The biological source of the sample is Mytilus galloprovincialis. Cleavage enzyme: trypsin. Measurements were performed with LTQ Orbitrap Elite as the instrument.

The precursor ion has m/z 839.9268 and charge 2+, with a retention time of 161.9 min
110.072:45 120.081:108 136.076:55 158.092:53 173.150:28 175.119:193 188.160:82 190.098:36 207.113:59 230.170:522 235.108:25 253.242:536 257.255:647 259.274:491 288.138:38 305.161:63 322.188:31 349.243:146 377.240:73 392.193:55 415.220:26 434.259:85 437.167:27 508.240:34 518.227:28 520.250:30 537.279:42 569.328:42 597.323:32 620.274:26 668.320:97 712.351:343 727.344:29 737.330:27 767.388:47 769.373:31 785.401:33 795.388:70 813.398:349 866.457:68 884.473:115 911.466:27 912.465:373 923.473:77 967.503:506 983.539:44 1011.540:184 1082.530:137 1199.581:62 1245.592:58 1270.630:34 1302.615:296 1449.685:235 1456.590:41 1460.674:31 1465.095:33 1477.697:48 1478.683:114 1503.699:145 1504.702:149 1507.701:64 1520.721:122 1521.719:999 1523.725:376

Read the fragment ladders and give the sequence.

The precursor at m/z 839.9268 with charge 2+ has a neutral mass of 1677.839 Da.

y series from the C-terminal end, starting value H2O + H+ (19.018):
y1 175.119: +156.101 = R
y2 322.188: +147.069 = F
y ion 537.279: +215.091 = a gap that fits N + T, or Q + S (order open)
y ion 668.320: +131.041 = M
y ion 767.388: +99.068 = V
y ion 866.457: +99.069 = V
y ion 967.503: +101.046 = T
y ion 1082.530: +115.027 = D
y ion 1245.592: +163.062 = Y
y ion 1302.615: +57.023 = G
The last y ion falls 376.23 short of MH+, which corresponds to F with the terminal +229.16

b ladder, read from the N-terminal end, beginning with a proton (1.007):
b1 377.240: +376.233 = F with the terminal +229.16
b2 434.259: +57.019 = G
b3 597.323: +163.064 = Y
b4 712.351: +115.028 = D
b5 813.398: +101.047 = T
b6 912.465: +99.067 = V
b7 1011.540: +99.075 = V
b ion 1270.630: +259.090 = a gap that fits C(+57.02) + V, or M + Q (order open)
Difference between MH+ less water and the last b ion: 390.21 = an unassigned stretch

Joining the ladders at b 1270.630 and y 537.279: 128.06 = a gap that fits Q, or A + G (order open)
Joining the ladders at b 1270.630 and y 322.188: 87.04 = S

The steps fix [+229.1629]-FGYDTVVM{128.06}SFR, where a mass stands for residues that they leave open.

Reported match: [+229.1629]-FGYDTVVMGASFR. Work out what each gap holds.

- GA: calculated 128.059, observed 128.06
Calculated mass 1677.839 Da; observed 1677.839 Da.

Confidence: almost certain
Explained peaks:
mz,ion
120.081,immonium F
136.076,immonium Y
158.092,y1-NH3
175.119,y1
207.113,internal SF-CO
230.170,whole tag
235.108,internal SF
288.138,internal VMG
305.161,y2-NH3
322.188,y2
349.243,a1
377.240,b1
392.193,y3-NH3
415.220,internal DTVV
434.259,b2
437.167,internal GYDT
520.250,y5-NH3
537.279,y5
569.328,a3
597.323,b3
668.320,y6
712.351,b4
767.388,y7
785.401,a5
795.388,b5-H2O
813.398,b5
866.457,y8
884.473,a6
912.465,b6
967.503,y9
983.539,a7
1011.540,b7
1082.530,y10
1245.592,y11
1270.630,b10
1302.615,y12